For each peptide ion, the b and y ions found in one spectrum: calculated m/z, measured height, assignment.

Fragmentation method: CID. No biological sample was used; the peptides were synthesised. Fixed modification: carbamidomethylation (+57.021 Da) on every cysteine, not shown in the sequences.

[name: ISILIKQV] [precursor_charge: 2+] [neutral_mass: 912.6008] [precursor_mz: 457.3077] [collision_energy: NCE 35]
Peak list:
201.123 = 40 [b2+]
246.145 = 23 [y2+]
314.207 = 29 [b3+]
334.739 = 2 [b6++]
357.250 = 26 [y6++]
374.240 = 57 [y3+]
398.768 = 77 [b7++]
400.766 = 7 [y7++]
427.292 = 56 [b4+]
487.324 = 92 [y4+]
540.376 = 38 [b5+]
600.408 = 100 [y5+]
668.471 = 23 [b6+]
713.492 = 93 [y6+]
796.529 = 48 [b7+]
800.524 = 26 [y7+]
END

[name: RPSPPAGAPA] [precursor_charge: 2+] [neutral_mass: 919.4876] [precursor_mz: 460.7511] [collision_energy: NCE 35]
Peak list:
187.108 = 55 [y2+]
254.161 = 4 [b2+]
258.145 = 1 [y3+]
341.193 = 2 [b3+]
367.701 = 6 [b8++]
416.227 = 12 [b9++]
438.246 = 2 [b4+]
580.309 = 1 [y7+]
606.336 = 3 [b6+]
663.357 = 2 [b7+]
667.341 = 3 [y8+]
734.394 = 100 [b8+]
END

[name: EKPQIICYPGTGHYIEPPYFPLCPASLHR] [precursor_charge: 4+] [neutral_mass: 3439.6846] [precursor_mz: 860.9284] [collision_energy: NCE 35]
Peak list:
312.178 = 2 [y2+]
340.696 = 3 [y6++]
420.711 = 7 [y7++]
425.262 = 2 [y3+]
477.253 = 3 [y8++]
512.294 = 4 [y4+]
525.779 = 52 [y9++]
583.331 = 4 [y5+]
586.628 = 2 [b15+++]
596.340 = 1 [b5+]
599.313 = 23 [y10++]
629.642 = 2 [b16+++]
644.324 = 2 [b11++]
661.993 = 12 [b17+++]
680.384 = 66 [y6+]
694.344 = 3 [b18+++]
699.684 = 3 [y17+++]
709.424 = 3 [b6+]
729.372 = 2 [y12++]
741.364 = 4 [b13++]
748.698 = 4 [b19+++]
752.374 = 3 [y19+++]
771.381 = 4 [y20+++]
777.898 = 19 [y13++]
797.721 = 12 [b20+++]
803.732 = 9 [y21+++]
822.896 = 8 [b14++]
830.072 = 9 [b21+++]
840.414 = 27 [y7+]
842.419 = 6 [y14++]
867.766 = 2 [b22+++]
869.455 = 3 [b7+]
879.438 = 6 [b15++]
898.961 = 3 [y15++]
911.430 = 11 [y23+++]
921.110 = 3 [b23+++]
943.959 = 23 [b16++]
949.124 = 8 [y24+++]
953.499 = 8 [y8+]
977.140 = 10 [b25+++]
980.493 = 7 [y16++]
986.819 = 4 [y25+++]
992.485 = 7 [b17++]
1006.151 = 5 [b26+++]
1029.505 = 1 [y26+++]
1032.518 = 3 [b8+]
1041.012 = 1 [b18++]
1043.845 = 2 [b27+++]
1049.022 = 4 [y17++]
1050.551 = 38 [y9+]
1061.856 = 42 [y27+++]
1077.533 = 4 [y18++]
1089.532 = 5 [b28+++]
1104.555 = 5 [y28+++]
1122.543 = 61 [b19++]
1128.057 = 2 [y19++]
1129.571 = 2 [b9+]
1156.568 = 2 [y20++]
1196.078 = 100 [b20++]
1197.620 = 63 [y10+]
1205.094 = 2 [y21++]
1301.146 = 6 [b22++]
1381.161 = 2 [b23++]
1886.911 = 1 [b16+]
END

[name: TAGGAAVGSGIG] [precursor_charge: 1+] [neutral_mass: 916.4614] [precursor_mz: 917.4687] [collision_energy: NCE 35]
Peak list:
429.209 = 2 [b6+]
489.267 = 6 [y6+]
528.278 = 18 [b7+]
560.304 = 5 [y7+]
585.299 = 3 [b8+]
672.331 = 9 [b9+]
688.362 = 2 [y9+]
729.353 = 17 [b10+]
745.384 = 11 [y10+]
842.437 = 100 [b11+]
END

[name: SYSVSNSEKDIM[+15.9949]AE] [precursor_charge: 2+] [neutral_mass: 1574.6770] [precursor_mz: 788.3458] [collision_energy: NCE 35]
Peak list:
251.103 = 3 [b2+]
338.135 = 5 [b3+]
366.133 = 34 [y3+]
437.203 = 4 [b4+]
469.710 = 1 [y8++]
479.217 = 5 [y4+]
524.235 = 3 [b5+]
526.732 = 2 [y9++]
549.241 = 2 [b10++]
570.248 = 4 [y10++]
594.244 = 7 [y5+]
605.783 = 7 [b11++]
619.782 = 4 [y11++]
638.278 = 11 [b6+]
663.298 = 23 [y12++]
679.301 = 66 [b12++]
714.819 = 59 [b13++]
722.339 = 20 [y6+]
725.310 = 7 [b7+]
744.830 = 5 [y13++]
851.382 = 18 [y7+]
854.353 = 8 [b8+]
938.414 = 24 [y8+]
982.448 = 9 [b9+]
1052.456 = 23 [y9+]
1097.475 = 16 [b10+]
1139.489 = 48 [y10+]
1210.559 = 100 [b11+]
1238.557 = 7 [y11+]
1325.589 = 7 [y12+]
1357.594 = 44 [b12+]
1428.631 = 1 [b13+]
END

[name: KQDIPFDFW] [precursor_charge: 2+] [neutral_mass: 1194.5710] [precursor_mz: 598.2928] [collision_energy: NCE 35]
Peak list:
205.097 = 7 [y1+]
352.166 = 8 [y2+]
467.193 = 6 [y3+]
485.272 = 90 [b4+]
496.248 = 4 [b8++]
582.325 = 1 [b5+]
711.314 = 100 [y5+]
729.393 = 5 [b6+]
844.420 = 13 [b7+]
991.488 = 31 [b8+]
END

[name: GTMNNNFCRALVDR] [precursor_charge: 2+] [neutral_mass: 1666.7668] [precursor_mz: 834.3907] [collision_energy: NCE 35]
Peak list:
290.117 = 6 [b3+]
389.214 = 6 [y3+]
404.160 = 1 [b4+]
445.237 = 2 [y7++]
502.298 = 11 [y4+]
518.203 = 2 [b5+]
548.227 = 1 [b9++]
573.336 = 19 [y5+]
575.793 = 6 [y9++]
583.745 = 2 [b10++]
632.246 = 6 [b6+]
640.287 = 2 [b11++]
689.836 = 3 [y11++]
729.437 = 4 [y6+]
747.335 = 6 [b13++]
755.356 = 7 [y12++]
779.314 = 3 [b7+]
805.880 = 11 [y13++]
1036.536 = 2 [y8+]
1095.446 = 9 [b9+]
1150.579 = 1 [y9+]
1166.483 = 5 [b10+]
1279.567 = 10 [b11+]
1378.664 = 8 [y11+]
1493.662 = 100 [b13+]
END

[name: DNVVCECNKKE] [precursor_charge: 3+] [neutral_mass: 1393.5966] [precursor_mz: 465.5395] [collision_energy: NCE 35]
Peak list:
148.060 = 3 [y1+]
230.077 = 15 [b2+]
329.146 = 8 [b3+]
339.666 = 1 [y5++]
404.250 = 4 [y3+]
428.214 = 18 [b4+]
484.202 = 36 [y7++]
518.293 = 2 [y4+]
533.736 = 100 [y8++]
560.232 = 4 [b9++]
583.271 = 47 [y9++]
588.245 = 2 [b5+]
624.279 = 10 [b10++]
640.292 = 6 [y10++]
END

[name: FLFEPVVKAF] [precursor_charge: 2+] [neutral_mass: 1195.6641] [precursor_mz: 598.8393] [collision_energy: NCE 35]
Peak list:
237.123 = 11 [y2+]
261.160 = 31 [b2+]
330.708 = 11 [y6++]
365.218 = 24 [y3+]
408.228 = 14 [b3+]
464.287 = 12 [y4+]
468.763 = 21 [y8++]
480.781 = 3 [b8++]
516.300 = 26 [b9++]
525.305 = 7 [y9++]
537.271 = 54 [b4+]
563.355 = 5 [y5+]
634.324 = 1 [b5+]
660.408 = 100 [y6+]
733.392 = 7 [b6+]
789.451 = 23 [y7+]
832.460 = 29 [b7+]
936.519 = 56 [y8+]
960.555 = 16 [b8+]
1031.592 = 16 [b9+]
END

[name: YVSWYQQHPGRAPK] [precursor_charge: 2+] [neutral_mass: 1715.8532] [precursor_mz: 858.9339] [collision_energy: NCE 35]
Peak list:
244.166 = 1 [y2+]
263.139 = 1 [b2+]
315.203 = 4 [y3+]
350.171 = 2 [b3+]
471.304 = 5 [y4+]
528.325 = 5 [y5+]
536.250 = 2 [b4+]
591.312 = 5 [y10++]
625.378 = 100 [y6+]
684.352 = 15 [y11++]
699.314 = 2 [b5+]
701.836 = 22 [b11++]
727.868 = 52 [y12++]
737.355 = 26 [b12++]
762.437 = 34 [y7+]
777.402 = 7 [y13++]
785.881 = 5 [b13++]
827.372 = 8 [b6+]
890.495 = 13 [y8+]
955.431 = 5 [b7+]
1018.554 = 14 [y9+]
1092.490 = 48 [b8+]
1181.617 = 13 [y10+]
1189.542 = 3 [b9+]
1246.564 = 2 [b10+]
1367.697 = 2 [y11+]
1402.665 = 8 [b11+]
1454.729 = 4 [y12+]
1473.702 = 12 [b12+]
END

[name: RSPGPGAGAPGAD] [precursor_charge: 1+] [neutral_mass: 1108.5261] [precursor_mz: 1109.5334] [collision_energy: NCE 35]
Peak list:
359.156 = 5 [y4+]
398.215 = 6 [b4+]
430.193 = 6 [y5+]
487.215 = 2 [y6+]
552.289 = 5 [b6+]
623.326 = 5 [b7+]
680.347 = 22 [b8+]
712.326 = 26 [y9+]
751.385 = 47 [b9+]
769.348 = 11 [y10+]
848.437 = 15 [b10+]
866.400 = 76 [y11+]
905.459 = 17 [b11+]
953.432 = 12 [y12+]
976.496 = 100 [b12+]
END

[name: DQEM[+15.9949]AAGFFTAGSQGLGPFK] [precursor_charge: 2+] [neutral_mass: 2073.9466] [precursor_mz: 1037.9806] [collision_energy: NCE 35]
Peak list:
373.135 = 2 [b3+]
391.234 = 7 [y3+]
448.255 = 32 [y4+]
520.171 = 4 [b4+]
561.340 = 6 [y5+]
591.208 = 8 [b5+]
605.317 = 2 [y12++]
618.361 = 24 [y6+]
662.245 = 16 [b6+]
719.266 = 7 [b7+]
746.420 = 9 [y7+]
778.399 = 1 [y16++]
833.452 = 19 [y8+]
851.917 = 10 [y17++]
866.335 = 35 [b8+]
890.473 = 86 [y9+]
916.438 = 20 [y18++]
961.510 = 45 [y10+]
980.467 = 5 [y19++]
1013.403 = 29 [b9+]
1062.558 = 71 [y11+]
1114.451 = 15 [b10+]
1185.488 = 24 [b11+]
1209.626 = 100 [y12+]
1242.510 = 7 [b12+]
1329.542 = 6 [b13+]
1356.695 = 27 [y13+]
1413.716 = 82 [y14+]
1457.600 = 10 [b14+]
1484.753 = 30 [y15+]
1514.622 = 3 [b15+]
1555.790 = 13 [y16+]
1627.706 = 19 [b16+]
1684.727 = 7 [b17+]
1702.826 = 2 [y17+]
1928.848 = 2 [b19+]
END

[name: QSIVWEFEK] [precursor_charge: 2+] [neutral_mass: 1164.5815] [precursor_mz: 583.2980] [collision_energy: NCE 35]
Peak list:
216.098 = 3 [b2+]
276.155 = 2 [y2+]
329.182 = 6 [b3+]
419.211 = 4 [y6++]
423.224 = 8 [y3+]
428.250 = 5 [b4+]
475.753 = 3 [y7++]
552.266 = 45 [y4+]
738.346 = 100 [y5+]
837.414 = 26 [y6+]
950.498 = 10 [y7+]
1019.483 = 1 [b8+]
1037.530 = 2 [y8+]
END